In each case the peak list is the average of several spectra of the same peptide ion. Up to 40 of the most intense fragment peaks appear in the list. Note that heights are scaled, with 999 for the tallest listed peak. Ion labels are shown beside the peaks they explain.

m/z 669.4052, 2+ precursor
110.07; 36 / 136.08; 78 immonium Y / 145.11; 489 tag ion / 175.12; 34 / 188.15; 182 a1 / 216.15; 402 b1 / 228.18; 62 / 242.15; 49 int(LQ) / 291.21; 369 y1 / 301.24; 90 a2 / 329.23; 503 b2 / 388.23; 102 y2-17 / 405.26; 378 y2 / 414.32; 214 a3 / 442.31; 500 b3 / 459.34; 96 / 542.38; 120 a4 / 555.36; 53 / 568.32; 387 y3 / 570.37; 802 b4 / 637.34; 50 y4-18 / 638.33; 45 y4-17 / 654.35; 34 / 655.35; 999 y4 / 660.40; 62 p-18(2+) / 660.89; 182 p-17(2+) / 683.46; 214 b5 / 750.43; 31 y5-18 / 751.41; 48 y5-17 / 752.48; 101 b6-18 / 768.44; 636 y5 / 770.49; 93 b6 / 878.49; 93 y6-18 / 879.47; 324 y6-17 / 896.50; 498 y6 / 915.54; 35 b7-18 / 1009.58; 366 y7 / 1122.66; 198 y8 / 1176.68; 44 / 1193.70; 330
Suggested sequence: [iTRAQ4plex]-ALLQLSYNK[iTRAQ4plex] (99%)
Molecular formula: C56[13C]6H104N14[15N]2O16
Calculated monoisotopic mass: 1336.7958 Da
Explained intensity: 93%
Stretches of unproven order: none

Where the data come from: Sample organism: Plasmodium falciparum. Fragmented by HCD.